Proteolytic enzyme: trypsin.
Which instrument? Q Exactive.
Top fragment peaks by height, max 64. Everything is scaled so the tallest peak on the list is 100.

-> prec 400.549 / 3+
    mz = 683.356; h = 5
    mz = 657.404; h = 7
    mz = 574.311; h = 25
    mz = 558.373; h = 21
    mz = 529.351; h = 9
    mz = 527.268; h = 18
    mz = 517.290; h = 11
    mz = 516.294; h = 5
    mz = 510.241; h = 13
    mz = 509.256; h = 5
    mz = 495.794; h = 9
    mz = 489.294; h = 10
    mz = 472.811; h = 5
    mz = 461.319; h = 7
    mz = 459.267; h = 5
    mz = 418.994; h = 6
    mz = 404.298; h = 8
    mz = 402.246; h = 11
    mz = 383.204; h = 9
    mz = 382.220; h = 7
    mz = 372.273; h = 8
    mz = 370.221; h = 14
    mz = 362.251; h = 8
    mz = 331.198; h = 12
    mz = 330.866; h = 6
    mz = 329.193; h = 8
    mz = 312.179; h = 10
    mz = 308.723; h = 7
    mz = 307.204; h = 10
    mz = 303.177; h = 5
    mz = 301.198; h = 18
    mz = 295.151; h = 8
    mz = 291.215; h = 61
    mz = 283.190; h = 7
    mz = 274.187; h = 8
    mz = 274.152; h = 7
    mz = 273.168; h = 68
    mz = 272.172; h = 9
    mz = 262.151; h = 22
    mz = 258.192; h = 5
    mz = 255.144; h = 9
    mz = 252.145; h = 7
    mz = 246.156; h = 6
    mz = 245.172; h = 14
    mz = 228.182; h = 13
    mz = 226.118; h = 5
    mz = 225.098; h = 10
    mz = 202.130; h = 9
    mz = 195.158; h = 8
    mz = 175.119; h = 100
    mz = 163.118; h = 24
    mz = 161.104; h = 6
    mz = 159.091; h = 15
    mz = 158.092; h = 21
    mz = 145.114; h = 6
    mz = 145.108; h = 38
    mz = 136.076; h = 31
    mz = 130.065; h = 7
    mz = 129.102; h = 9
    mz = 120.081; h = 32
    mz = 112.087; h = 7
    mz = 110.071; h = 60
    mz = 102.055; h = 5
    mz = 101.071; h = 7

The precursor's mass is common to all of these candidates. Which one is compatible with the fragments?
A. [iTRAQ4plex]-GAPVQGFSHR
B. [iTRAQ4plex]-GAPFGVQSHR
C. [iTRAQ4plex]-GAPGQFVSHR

Option B. The b and y ion matches total 5 for A, 9 for B and 5 for C.

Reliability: 0.99
Labelled peaks:
  101.071 Imm-Q
  110.071 Imm-H
  112.087 Imm-R-NH3
  120.081 Imm-F
  145.108 cleaved tag
  158.092 y1-NH3+
  175.119 y1+
  202.130 b1+
  225.098 internal-SH
  245.172 a2+
  273.168 b2+
  295.151 y2-NH3+
  312.179 y2+
  370.221 b3+
  489.294 a4+
  509.256 y4-H2O+
  510.241 y4-NH3+
  517.290 b4+
  527.268 y4+
  574.311 b5+
  683.356 y6+